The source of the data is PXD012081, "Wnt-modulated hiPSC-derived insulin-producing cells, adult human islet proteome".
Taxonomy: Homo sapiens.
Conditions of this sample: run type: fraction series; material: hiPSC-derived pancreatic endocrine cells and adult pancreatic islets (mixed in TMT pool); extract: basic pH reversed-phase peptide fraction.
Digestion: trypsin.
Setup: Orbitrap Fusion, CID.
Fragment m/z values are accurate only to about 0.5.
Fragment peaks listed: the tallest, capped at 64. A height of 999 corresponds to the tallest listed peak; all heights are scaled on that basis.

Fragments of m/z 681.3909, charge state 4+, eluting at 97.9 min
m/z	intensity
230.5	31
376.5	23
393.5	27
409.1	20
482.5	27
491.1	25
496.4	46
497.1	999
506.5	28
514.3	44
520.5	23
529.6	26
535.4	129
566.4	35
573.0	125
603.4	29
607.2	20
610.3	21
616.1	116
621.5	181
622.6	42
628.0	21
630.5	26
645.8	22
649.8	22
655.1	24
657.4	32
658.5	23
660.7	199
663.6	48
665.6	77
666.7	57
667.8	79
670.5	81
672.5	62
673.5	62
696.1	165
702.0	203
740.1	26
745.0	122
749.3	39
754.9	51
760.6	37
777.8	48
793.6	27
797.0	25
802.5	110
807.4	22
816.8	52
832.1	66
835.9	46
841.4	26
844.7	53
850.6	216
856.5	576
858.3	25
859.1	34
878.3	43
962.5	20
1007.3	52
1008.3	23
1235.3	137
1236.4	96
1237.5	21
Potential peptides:
1. (+229.16)-YIDQEELN(+0.98)K(+229.16)TK(+229.16)PIWTR | good, 85%
Modifications: a TMT 6/10/11-plex tag on the N-terminus, deamidation on N8, a TMT 6/10/11-plex tag on K9 and a TMT 6/10/11-plex tag on K11
Elemental formula: C116[13C]12H203N26[15N]3O35
Theoretical neutral mass: 2721.5310 Da
Share of listed intensity explained: 40%
Bond coverage: 8 of 15
Neutral mass: 2721.534 Da
Order not fixed by the main ion series: Y1-D3, T10-K11, P12-R16
Peak annotations:
* 672.5 = y5
* 497.1 = y8^3
* 802.5 = y9^2
* 535.4 = y9^3
* 573.0 = y10^3
* 616.1 = y11^3
* 621.5 = b3
* 749.3 = b4
* 878.3 = b5
* 1235.3 = b8
* 797.0 = b9^2
* 622.6 = b3 iso1
* 1236.4 = b8 iso1